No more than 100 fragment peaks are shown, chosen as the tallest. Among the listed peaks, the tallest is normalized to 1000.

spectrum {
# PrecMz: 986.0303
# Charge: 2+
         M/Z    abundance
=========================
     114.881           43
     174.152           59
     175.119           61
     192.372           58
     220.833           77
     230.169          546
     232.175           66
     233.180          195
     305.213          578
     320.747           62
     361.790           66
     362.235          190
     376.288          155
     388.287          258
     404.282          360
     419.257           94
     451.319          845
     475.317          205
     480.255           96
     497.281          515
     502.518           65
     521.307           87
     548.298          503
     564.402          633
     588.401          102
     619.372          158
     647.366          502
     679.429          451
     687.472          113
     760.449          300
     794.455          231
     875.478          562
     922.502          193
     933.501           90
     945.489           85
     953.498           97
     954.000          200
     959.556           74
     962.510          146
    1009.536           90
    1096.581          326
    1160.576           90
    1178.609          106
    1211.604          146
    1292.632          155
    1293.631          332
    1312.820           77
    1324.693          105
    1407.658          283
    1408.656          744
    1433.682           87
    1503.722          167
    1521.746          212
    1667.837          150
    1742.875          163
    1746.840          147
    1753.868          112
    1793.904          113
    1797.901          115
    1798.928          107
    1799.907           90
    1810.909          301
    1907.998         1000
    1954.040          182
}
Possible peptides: {"(+304.21)-GGEVLDSSQDDIK(+304.21)": "99%"}
Modified residues: a TMTpro tag on the N-terminus and a TMTpro tag on K13; Monoisotopic mass: 1970.0453 Da; Bonds covered: 11 of 12; Taxon: Mus musculus
Peak labels: tag ion at 305.21, b1 at 362.24, b2 at 419.26, y1 at 451.32, b3 at 548.30, y2 at 564.40, a4 at 619.37, b4 at 647.37, y3 at 679.43, b5 at 760.45, y4 at 794.46, b6 at 875.48, b7 at 962.51, y7 at 1096.58, b9-NH3 at 1160.58, y8 at 1211.60, b10 at 1292.63, y9 at 1324.69, b11 at 1407.66, b12-NH3 at 1503.72

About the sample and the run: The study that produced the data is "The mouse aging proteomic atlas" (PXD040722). Derived from Mus musculus. Sample conditions: strain: C57BL/6J; genotype: wild type; mixed in run: ages 6, 15, 24 and 30 months. Protease for the digest: trypsin. The measurements were made on Orbitrap Fusion Lumos.